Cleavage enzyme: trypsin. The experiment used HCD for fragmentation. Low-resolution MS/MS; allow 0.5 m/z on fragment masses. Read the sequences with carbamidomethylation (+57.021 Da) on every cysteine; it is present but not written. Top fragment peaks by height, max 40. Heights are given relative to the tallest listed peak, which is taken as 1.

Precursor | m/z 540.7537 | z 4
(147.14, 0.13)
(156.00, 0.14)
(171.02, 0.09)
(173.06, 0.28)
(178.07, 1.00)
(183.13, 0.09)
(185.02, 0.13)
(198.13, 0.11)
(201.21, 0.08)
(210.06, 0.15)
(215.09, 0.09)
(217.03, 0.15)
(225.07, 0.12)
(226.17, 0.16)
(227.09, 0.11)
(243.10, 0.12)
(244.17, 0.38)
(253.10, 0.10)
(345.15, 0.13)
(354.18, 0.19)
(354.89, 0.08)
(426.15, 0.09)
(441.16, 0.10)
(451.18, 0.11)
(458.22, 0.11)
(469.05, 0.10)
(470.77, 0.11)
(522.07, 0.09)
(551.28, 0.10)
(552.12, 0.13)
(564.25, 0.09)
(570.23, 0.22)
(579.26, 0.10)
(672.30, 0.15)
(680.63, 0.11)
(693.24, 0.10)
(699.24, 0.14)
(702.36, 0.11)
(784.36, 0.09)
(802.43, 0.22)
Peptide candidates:
#1 TDHSEETNSDELSKELTPK: almost certain
Mods: none
Chemical formula: C88H142N24O39
Theoretical neutral mass: 2158.9866 Da
Precursor error: -0.4 ppm
Bonds covered: 9 of 18
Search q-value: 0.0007
Precursor neutral mass: 2158.986 Da
Cleavage: one end was not made by the enzyme
Order not fixed by the main ion series: T1-D2, T7-L12, S13-L16
Matched peaks: {"147.14": "y1", "173.06": "y3++", "178.07": "b3++", "217.03": "b2", "226.17": "y2-H2O", "244.17": "y2", "345.15": "y3", "354.18": "b3", "441.16": "b4", "458.22": "y4 or y8++", "570.23": "b5", "699.24": "b6", "802.43": "y7"}